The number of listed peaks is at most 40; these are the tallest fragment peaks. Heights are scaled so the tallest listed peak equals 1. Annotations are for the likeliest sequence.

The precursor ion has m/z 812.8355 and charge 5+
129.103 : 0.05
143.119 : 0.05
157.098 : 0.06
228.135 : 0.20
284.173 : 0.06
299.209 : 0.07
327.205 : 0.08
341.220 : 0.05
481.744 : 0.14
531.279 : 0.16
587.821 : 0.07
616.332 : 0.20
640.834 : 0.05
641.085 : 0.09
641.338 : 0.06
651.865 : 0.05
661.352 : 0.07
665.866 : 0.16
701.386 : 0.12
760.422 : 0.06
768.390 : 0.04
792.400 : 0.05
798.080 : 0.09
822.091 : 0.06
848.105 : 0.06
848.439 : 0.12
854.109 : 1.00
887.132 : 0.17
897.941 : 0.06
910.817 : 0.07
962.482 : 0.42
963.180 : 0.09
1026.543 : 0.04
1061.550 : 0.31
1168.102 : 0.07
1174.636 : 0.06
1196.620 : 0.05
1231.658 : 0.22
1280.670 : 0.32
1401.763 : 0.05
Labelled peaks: y1-18 = 129.103, GV internal = 157.098, GVA internal = 228.135, y2 = 284.173, TKP internal = 327.205, LGVA internal = 341.220, b8^2 = 481.744, b9^2 = 531.279, b10^2 = 587.821, b11^2 = 616.332, b5 = 661.352, b12^2 = 665.866, b13^2 = 701.386, b6 = 760.422, y21^3 = 798.080, y23^3 = 854.109, y24^3 = 887.132, y15^2 = 897.941, y25^3 = 910.817, b8 = 962.482, y8 = 1026.543, b9 = 1061.550, y20^2 = 1168.102, b10 = 1174.636, y21^2 = 1196.620, b11 = 1231.658, y23^2 = 1280.670, b13 = 1401.763
Interpretation: LRPYMVSDVLGVAVPAGPLTTKPDYAGHQLQQIMEHK (0.90)
Elemental formula: C182H291N49O52S2; Calculated mass: 4059.1074 Da; Error: +8.3 ppm; Bonds covered: 14 of 36; Protein match: Snurportin-1 (SNUPN, O95149); Taxon: Homo sapiens; Order not shown by the fragments: L1-M5, S7-D8, P15-A16, P18-K22, P23-Q29, L30-E35, H36-K37

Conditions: The sample was sourced from Homo sapiens. How were the ions fragmented? By HCD.